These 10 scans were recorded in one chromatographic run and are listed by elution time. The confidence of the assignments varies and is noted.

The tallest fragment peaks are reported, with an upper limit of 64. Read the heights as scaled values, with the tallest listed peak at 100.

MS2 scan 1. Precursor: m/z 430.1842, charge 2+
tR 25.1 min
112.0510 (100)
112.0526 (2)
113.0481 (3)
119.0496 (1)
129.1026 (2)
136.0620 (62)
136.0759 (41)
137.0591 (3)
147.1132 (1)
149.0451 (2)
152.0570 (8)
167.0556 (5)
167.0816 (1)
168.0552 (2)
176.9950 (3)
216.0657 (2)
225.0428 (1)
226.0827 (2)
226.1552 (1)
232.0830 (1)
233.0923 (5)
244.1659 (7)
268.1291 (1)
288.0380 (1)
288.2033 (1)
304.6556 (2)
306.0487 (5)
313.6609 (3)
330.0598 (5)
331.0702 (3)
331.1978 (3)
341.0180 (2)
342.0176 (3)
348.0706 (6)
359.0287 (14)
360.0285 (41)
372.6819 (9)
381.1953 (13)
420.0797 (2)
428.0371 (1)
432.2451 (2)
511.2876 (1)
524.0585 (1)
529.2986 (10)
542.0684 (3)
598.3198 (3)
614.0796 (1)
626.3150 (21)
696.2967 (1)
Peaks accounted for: 147.1132 (y1 +K) | 244.1659 (y2 +P) | 331.1978 (y3 +S) | 432.2451 (y4 +T) | 529.2986 (y5 +P) | 696.2967 (y6 +S[+79.9663]) | 331.0702 (b2 +YS[+79.9663]) | 129.1026 (y1-H2O) | 226.1552 (y2-H2O) | 511.2876 (y5-H2O) | 598.3198 (y6-H3PO4) | 233.0923 (b2-H3PO4) | 381.1953 (parent-H3PO4++) | 136.0759 (Y immonium)
Match: YS[+79.9663]PTSPK, probability 0.99

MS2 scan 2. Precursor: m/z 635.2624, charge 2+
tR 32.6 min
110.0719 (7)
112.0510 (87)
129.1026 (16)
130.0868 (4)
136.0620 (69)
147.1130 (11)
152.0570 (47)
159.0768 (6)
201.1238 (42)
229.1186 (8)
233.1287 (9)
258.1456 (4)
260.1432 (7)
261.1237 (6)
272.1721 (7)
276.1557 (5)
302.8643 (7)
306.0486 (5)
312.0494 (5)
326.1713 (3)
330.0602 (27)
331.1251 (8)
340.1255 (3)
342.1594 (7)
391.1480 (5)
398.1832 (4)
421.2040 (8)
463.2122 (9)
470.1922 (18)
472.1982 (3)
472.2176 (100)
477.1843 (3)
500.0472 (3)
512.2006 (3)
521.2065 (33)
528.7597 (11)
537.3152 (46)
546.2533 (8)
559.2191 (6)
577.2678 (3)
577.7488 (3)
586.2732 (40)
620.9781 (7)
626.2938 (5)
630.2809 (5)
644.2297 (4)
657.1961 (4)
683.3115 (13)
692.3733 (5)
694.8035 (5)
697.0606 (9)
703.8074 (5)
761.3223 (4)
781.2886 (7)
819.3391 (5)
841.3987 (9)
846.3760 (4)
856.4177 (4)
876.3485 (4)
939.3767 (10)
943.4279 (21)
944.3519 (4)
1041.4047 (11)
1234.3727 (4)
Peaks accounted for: 147.1130 (y1 +K) | 276.1557 (y2 +E) | 644.2297 (y5 +S[+79.9663]NS) | 781.2886 (y6 +H) | 391.1480 (y6++) | 944.3519 (y7 +Y) | 1041.4047 (y8 +P) | 521.2065 (y8++) | 577.7488 (y9++ +L) | 229.1186 (b2 +DL) | 326.1713 (b3 +P) | 626.2938 (b5 +YH) | 129.1026 (y1-H2O) | 130.0868 (y1-NH3) | 258.1456 (y2-H2O) | 546.2533 (y5-H3PO4) | 683.3115 (y6-H3PO4) | 342.1594 (y6-H3PO4++) | 846.3760 (y7-H3PO4) | 943.4279 (y8-H3PO4) | 472.2176 (y8-H3PO4++) | 512.2006 (y8-H2O++) | 528.7597 (y9-H3PO4++) | 201.1238 (a2) | 586.2732 (parent-H3PO4++) | 233.1287 (internal PY-CO) | 261.1237 (internal PY) | 331.1251 (internal NSE) | 398.1832 (internal PYH) | 110.0719 (H immonium)
Match: DLPYHS[+79.9663]NSEK, probability 0.65 / DLPYHSNS[+79.9663]EK, probability 0.30
Too few site-determining ions to place the modification firmly.

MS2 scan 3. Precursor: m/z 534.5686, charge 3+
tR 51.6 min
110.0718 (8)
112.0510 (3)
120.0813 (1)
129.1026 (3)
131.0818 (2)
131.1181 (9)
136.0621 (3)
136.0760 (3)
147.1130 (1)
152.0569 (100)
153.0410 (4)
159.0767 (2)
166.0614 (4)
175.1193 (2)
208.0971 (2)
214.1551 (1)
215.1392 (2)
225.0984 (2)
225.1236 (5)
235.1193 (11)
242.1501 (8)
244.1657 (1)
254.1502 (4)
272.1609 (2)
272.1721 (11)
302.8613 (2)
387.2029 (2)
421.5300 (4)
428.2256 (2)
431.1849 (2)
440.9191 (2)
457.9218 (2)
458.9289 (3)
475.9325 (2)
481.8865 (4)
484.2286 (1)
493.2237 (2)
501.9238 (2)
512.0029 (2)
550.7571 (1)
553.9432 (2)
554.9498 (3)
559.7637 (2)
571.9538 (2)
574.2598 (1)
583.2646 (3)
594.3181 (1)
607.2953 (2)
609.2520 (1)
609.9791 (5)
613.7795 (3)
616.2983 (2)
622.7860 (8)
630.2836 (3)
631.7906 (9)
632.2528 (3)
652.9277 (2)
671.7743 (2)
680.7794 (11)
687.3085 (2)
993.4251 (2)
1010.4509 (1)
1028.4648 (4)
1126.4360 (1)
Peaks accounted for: 147.1130 (y1 +K) | 493.2237 (y3 +C[+57.0215]W) | 630.2836 (y4 +H) | 1126.4360 (y8) | 632.2528 (y9++ +H) | 680.7794 (y10++ +P) | 242.1501 (b2 +IQ) | 129.1026 (y1-H2O) | 1028.4648 (y8-H3PO4) | 583.2646 (y9-H3PO4++) | 631.7906 (y10-H3PO4++) | 671.7743 (y10-H2O++) | 225.1236 (b2-NH3) | 214.1551 (a2) | 110.0718 (H immonium)
Match: IQPHS[+79.9663]SLEHC[+57.0215]WK, probability 0.50 / IQPHSS[+79.9663]LEHC[+57.0215]WK, probability 0.50
Too few site-determining ions to place the modification firmly.

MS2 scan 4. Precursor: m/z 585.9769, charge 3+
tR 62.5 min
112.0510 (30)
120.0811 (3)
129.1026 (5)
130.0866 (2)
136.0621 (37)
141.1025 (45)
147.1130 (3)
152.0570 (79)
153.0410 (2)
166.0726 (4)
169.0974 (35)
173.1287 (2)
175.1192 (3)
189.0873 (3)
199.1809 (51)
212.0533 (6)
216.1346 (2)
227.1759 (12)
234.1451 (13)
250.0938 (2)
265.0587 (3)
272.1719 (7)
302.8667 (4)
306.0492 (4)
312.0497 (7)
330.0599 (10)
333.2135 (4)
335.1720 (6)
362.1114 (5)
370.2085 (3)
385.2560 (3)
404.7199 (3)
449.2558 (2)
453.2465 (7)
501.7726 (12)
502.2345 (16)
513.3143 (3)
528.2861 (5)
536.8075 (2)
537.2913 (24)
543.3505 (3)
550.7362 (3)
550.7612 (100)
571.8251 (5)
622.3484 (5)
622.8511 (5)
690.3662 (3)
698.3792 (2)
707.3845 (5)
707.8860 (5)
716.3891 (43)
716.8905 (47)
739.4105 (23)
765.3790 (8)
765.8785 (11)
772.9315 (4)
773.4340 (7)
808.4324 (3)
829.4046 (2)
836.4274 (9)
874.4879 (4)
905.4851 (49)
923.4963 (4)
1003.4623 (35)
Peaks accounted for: 147.1130 (y1 +K) | 234.1451 (y2 +S) | 333.2135 (y3 +V) | 543.3505 (y5 +PI) | 773.4340 (y7 +ET) | 874.4879 (y8 +T) | 765.3790 (y14++) | 227.1759 (b2 +II) | 129.1026 (y1-H2O) | 130.0866 (y1-NH3) | 216.1346 (y2-H2O) | 571.8251 (y11-H3PO4++) | 622.3484 (y12-H3PO4++) | 716.3891 (y14-H3PO4++) | 772.9315 (y15-H3PO4++) | 199.1809 (a2) | 622.8511 (y12-H3PO4++ 13C) | 716.8905 (y14-H3PO4++ 13C) | 765.8785 (y14++ 13C)
Match: IISTTAS[+79.9663]KTETPIVSK, probability 0.85 / IISTT[+79.9663]ASKTETPIVSK, probability 0.05
Too few site-determining ions to place the modification firmly.

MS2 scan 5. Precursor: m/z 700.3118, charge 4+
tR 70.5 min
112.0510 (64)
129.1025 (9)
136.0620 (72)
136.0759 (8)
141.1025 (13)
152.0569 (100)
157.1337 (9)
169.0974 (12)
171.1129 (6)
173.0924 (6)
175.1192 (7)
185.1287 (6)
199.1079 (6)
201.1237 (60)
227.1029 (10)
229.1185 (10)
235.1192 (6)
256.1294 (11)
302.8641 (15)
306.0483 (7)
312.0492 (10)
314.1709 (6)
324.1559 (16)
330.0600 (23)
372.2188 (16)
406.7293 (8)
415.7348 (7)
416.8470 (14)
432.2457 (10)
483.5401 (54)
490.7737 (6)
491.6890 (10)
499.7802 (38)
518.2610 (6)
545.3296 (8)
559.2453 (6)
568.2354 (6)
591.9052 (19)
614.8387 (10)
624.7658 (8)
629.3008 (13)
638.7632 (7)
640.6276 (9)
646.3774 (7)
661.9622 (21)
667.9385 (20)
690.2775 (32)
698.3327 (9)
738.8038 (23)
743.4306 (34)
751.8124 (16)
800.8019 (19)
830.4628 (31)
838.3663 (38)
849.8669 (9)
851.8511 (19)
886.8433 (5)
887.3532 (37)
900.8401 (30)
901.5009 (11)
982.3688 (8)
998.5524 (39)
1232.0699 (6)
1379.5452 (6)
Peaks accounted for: 432.2457 (y4) | 545.3296 (y5 +I) | 646.3774 (y6 +T) | 743.4306 (y7 +P) | 372.2188 (y7++) | 830.4628 (y8 +S) | 415.7348 (y8++) | 901.5009 (y9 +A) | 998.5524 (y10 +P) | 499.7802 (y10++) | 900.8401 (b16++) | 129.1025 (y1-H2O) | 406.7293 (y8-H2O++) | 490.7737 (y10-H2O++) | 1379.5452 (b13-H3PO4) | 690.2775 (b13-H3PO4++) | 738.8038 (b14-H3PO4++) | 851.8511 (b16-H3PO4++) | 173.0924 (a2) | 256.1294 (internal PAS) | 324.1559 (internal PPE)
Match: AEPHSEDDSRDAS[+79.9663]PPEPASPTIGLDK, probability 0.55 / AEPHS[+79.9663]EDDSRDASPPEPASPTIGLDK, probability 0.20 / AEPHSEDDS[+79.9663]RDASPPEPASPTIGLDK, probability 0.15
Too few site-determining ions to place the modification firmly.

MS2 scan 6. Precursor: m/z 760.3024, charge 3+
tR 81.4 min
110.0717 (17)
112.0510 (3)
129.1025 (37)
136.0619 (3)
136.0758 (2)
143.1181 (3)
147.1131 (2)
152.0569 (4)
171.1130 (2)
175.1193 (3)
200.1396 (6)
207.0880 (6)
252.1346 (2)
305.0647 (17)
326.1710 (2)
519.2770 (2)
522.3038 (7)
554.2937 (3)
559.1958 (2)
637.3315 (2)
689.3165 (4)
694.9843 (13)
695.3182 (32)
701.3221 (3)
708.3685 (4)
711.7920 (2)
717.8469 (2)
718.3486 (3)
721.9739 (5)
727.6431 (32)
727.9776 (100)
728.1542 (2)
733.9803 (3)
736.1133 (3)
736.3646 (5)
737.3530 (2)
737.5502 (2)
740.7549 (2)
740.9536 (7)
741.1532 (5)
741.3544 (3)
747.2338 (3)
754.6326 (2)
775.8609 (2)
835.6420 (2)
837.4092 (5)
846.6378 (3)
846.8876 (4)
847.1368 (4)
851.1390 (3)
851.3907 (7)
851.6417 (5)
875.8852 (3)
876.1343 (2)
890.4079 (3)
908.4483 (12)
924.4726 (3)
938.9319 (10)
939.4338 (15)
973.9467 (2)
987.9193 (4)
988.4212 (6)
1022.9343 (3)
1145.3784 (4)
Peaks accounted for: 175.1193 (y1 +R) | 522.3038 (y4 +AYI) | 637.3315 (y5 +D) | 708.3685 (y6 +A) | 837.4092 (y7 +E) | 908.4483 (y8 +A) | 554.2937 (y10++ +AK) | 987.9193 (y17++) | 305.0647 (b2 +HS[+79.9663]) | 747.2338 (b6) | 717.8469 (y13-H3PO4++) | 890.4079 (y16-H3PO4++) | 938.9319 (y17-H3PO4++) | 207.0880 (b2-H3PO4) | 1145.3784 (b10-H3PO4) | 727.6431 (parent-H3PO4+++) | 754.6326 (parent-NH3+++) | 110.0717 (H immonium) | 136.0758 (Y immonium) | 718.3486 (y13-H3PO4++ 13C) | 939.4338 (y17-H3PO4++ 13C) | 988.4212 (y17++ 13C)
Match: HS[+79.9663]PTEDEES[+79.9663]AKAEADAYIR, probability 0.98

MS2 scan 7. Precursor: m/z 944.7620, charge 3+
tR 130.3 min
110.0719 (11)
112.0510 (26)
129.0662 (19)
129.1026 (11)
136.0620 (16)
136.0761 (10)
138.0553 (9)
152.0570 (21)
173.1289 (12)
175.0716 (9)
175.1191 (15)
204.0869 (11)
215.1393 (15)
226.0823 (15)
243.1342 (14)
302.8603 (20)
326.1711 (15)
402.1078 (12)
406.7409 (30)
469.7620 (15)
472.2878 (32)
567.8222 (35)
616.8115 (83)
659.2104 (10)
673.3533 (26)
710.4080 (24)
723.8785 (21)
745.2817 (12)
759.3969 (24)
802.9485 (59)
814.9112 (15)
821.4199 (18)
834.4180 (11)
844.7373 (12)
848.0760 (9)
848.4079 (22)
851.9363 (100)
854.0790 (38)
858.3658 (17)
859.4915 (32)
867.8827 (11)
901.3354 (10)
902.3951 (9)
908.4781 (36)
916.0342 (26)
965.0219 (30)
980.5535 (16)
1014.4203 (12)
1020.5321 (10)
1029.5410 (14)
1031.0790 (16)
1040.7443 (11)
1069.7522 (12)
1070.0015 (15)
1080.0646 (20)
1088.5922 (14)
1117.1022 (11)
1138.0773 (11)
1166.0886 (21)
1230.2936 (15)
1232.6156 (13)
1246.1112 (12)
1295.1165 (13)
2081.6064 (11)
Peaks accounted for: 175.1191 (y1 +R) | 472.2878 (y4 +PLS) | 406.7409 (y7++ +PSR) | 1232.6156 (y11) | 616.8115 (y11++) | 673.3533 (y12++ +L) | 723.8785 (y13++ +T) | 759.3969 (y14++ +A) | 851.9363 (y16++ +GQ) | 908.4781 (y17++ +L) | 965.0219 (y18++ +L) | 1029.5410 (y19++ +E) | 1080.0646 (y20++ +T) | 1166.0886 (y22++ +GD) | 1246.1112 (y23++ +C[+57.0215]) | 175.0716 (b2 +SS) | 469.7620 (y9-H3PO4++) | 567.8222 (y11-H3PO4++) | 710.4080 (y14-H3PO4++) | 814.9112 (y15-NH3++) | 802.9485 (y16-H3PO4++) | 859.4915 (y17-H3PO4++) | 916.0342 (y18-H3PO4++) | 980.5535 (y19-H3PO4++) | 1020.5321 (y19-H2O++) | 1031.0790 (y20-H3PO4++) | 1088.5922 (y21-H3PO4++) | 1117.1022 (y22-H3PO4++) | 215.1393 (internal TL) | 243.1342 (internal EL)
Match: SSS[+79.9663]C[+57.0215]GDTELLGQATLPVGS[+79.9663]PSRPLSR, probability 0.85 / SS[+79.9663]SC[+57.0215]GDTELLGQATLPVGS[+79.9663]PSRPLSR, probability 0.05 / S[+79.9663]SSC[+57.0215]GDTELLGQATLPVGS[+79.9663]PSRPLSR, probability 0.05
Too few site-determining ions to place the modification firmly.

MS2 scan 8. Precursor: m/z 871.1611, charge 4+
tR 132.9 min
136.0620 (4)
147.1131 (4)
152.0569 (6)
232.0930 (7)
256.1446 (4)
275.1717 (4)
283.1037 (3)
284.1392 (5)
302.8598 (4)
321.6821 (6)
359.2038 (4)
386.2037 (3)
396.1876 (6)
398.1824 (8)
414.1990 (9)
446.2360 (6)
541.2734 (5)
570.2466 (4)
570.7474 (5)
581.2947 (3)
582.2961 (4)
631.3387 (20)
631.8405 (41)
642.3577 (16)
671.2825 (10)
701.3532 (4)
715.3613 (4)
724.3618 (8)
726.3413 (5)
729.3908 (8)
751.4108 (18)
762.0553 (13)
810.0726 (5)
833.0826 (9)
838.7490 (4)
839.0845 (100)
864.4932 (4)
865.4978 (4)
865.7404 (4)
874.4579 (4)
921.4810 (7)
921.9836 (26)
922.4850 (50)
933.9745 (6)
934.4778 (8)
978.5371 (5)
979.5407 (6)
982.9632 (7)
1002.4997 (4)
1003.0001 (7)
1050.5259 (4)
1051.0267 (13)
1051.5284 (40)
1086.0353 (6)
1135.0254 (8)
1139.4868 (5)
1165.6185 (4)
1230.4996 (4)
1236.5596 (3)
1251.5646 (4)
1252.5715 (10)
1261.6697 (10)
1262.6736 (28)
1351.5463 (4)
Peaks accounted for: 359.2038 (y3 +PSR) | 446.2360 (y4 +S) | 642.3577 (y6 +PV) | 321.6821 (y6++) | 729.3908 (y7 +S)
Match: SSPGLYTSPGQDSLQPTAVSPPY[+79.9663]GGDISPVSPSR, probability 0.35 / SSPGLY[+79.9663]TSPGQDSLQPTAVSPPYGGDISPVSPSR, probability 0.15
Too few site-determining ions to place the modification firmly.

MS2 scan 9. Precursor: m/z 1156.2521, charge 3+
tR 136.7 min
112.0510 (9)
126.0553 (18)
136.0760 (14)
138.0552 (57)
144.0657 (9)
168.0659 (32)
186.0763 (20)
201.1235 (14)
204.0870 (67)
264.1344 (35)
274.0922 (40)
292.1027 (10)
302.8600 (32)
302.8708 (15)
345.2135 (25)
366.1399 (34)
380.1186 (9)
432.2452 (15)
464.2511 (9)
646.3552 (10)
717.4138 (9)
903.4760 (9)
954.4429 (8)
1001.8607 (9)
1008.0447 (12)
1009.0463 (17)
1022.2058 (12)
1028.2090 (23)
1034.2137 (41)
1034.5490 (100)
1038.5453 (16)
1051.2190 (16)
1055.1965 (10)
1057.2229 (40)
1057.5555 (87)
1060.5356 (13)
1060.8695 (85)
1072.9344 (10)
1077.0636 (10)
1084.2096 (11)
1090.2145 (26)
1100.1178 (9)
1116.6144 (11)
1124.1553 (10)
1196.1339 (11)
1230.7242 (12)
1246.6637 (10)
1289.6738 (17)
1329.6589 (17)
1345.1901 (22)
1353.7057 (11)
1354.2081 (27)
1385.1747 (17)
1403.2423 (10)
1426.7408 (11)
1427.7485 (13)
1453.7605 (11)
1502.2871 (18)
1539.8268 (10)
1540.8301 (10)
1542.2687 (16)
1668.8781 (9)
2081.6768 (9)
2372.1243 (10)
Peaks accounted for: 345.2135 (y3 +PTK) | 432.2452 (y4 +S) | 717.4138 (y7 +ATL) | 1038.5453 (y10 +GTY) | 1426.7408 (y14) | 1539.8268 (y15 +L) | 1008.0447 (y19++) | 1060.5356 (y30+++) | 201.1235 (b2 +VT) | 464.2511 (b5-H2O) | 136.0760 (Y immonium) | 1427.7485 (y14 13C) | 1540.8301 (y15 13C)
Match: VTSPPTVQSTISSS[+79.9663]PIHQLSSTIGTYATLSPTK, probability 0.30 / VTS[+79.9663]PPTVQSTISSSPIHQLSSTIGTYATLSPTK, probability 0.25 / VTSPPTVQSTIS[+79.9663]SSPIHQLSSTIGTYATLSPTK, probability 0.10 / VTSPPTVQSTISS[+79.9663]SPIHQLSSTIGTYATLSPTK, probability 0.10
Too few site-determining ions to place the modification firmly.

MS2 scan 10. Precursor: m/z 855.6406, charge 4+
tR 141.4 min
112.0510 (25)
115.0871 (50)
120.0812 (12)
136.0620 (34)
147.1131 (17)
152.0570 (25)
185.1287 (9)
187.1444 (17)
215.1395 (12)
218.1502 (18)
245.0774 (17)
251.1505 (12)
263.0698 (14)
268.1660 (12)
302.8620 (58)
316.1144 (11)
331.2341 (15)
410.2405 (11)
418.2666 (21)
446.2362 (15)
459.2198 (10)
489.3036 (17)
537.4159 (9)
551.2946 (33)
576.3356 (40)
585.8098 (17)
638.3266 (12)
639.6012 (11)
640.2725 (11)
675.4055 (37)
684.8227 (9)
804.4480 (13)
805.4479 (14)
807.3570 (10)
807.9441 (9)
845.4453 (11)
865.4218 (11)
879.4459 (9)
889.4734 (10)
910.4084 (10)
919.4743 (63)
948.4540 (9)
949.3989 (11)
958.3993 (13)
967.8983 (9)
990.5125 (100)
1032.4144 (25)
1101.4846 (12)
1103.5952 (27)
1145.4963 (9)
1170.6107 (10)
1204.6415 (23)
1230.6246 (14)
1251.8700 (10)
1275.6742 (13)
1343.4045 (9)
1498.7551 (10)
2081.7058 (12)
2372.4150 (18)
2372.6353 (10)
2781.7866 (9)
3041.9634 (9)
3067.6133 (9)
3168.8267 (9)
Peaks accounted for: 147.1131 (y1 +K) | 218.1502 (y2 +A) | 331.2341 (y3 +L) | 418.2666 (y4 +S) | 489.3036 (y5 +A) | 576.3356 (y6 +S) | 675.4055 (y7 +V) | 804.4480 (y8 +E) | 919.4743 (y9 +D) | 990.5125 (y10 +A) | 1103.5952 (y11 +L) | 1204.6415 (y12 +T) | 1275.6742 (y13 +A) | 948.4540 (y18++) | 251.1505 (b2 +HL) | 551.2946 (b5 +SNV) | 638.3266 (b6 +S) | 865.4218 (b9-H3PO4) | 1032.4144 (b10-H2O) | 1145.4963 (b11-H2O) | 185.1287 (internal LA) | 187.1444 (internal TL-CO) | 215.1395 (internal TL) | 245.0774 (internal DE) | 263.0698 (internal DM[+15.9949]) | 316.1144 (internal ADE) | 410.2405 (internal PQLA)
Match: HLSNVSS[+79.9663]TGSIDM[+15.9949]VDS[+79.9663]PQLATLADEVSASLAK, probability 0.55 / HLSNVSST[+79.9663]GSIDM[+15.9949]VDS[+79.9663]PQLATLADEVSASLAK, probability 0.20 / HLSNVSS[+79.9663]TGS[+79.9663]IDM[+15.9949]VDSPQLATLADEVSASLAK, probability 0.10 / HLSNVSSTGS[+79.9663]IDM[+15.9949]VDS[+79.9663]PQLATLADEVSASLAK, probability 0.05
Too few site-determining ions to place the modification firmly.

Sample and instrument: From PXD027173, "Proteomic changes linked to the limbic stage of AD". Biological source: Homo sapiens. Cryostat sections lysed in SDS/DTT, alkylated, ethanol precipitated; lysines chemically acetylated with NAS-d3 for global/acetylome, or Fe(III)-IMAC phosphopeptide enrichment; tryptic digestion; nanoLC C18 on Q Exactive HF-X, top20 or top15 DDA. The sample: material: brain tissue, entorhinal cortex; clinical group: Alzheimer's disease (Braak stage III-IV); extract: Fe(III)-IMAC phosphopeptide enrichment. Enzyme used for proteolysis: trypsin. The technique used to fragment the peptides was HCD.